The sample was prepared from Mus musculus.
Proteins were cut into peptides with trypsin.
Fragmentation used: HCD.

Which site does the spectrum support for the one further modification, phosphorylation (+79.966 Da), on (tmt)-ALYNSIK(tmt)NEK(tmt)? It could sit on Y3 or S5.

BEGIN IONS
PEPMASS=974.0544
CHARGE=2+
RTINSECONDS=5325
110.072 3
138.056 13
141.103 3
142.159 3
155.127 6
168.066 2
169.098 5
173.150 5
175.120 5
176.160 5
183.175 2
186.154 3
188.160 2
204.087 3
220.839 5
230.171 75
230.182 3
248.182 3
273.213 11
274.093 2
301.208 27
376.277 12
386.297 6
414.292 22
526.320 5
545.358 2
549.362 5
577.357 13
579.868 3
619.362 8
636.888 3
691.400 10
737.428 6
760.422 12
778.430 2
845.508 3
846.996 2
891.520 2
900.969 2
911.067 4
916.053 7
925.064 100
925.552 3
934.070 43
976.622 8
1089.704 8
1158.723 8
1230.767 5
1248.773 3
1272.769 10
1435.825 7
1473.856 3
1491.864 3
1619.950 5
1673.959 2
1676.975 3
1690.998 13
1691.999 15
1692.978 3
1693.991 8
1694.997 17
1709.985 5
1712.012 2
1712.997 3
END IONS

Site = S5; peptide = (tmt)-ALYNS(ph)IK(tmt)NEK(tmt). The ion evidence from b3 at 577.357 and b4 at 691.400 matches a modified S5 and not a modification on Y3.

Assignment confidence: almost certain, 99%
Fragment annotation: 230.171 cleaved tag, 273.213 a1, 301.208 b1, 376.277 y1, 386.297 a2, 414.292 b2, 545.358 y5++, 549.362 a3, 577.357 b3, 579.868 y6-H3PO4++, 619.362 y3, 636.888 y7-H3PO4++, 691.400 b4, 737.428 b9-H3PO4++, 760.422 b5-H3PO4, 925.064 precursor-H3PO4++, 976.622 y4, 1089.704 y5, 1158.723 y6-H3PO4, 1230.767 b7-H3PO4, 1272.769 y7-H3PO4, 1435.825 y8-H3PO4, 1473.856 b9-H3PO4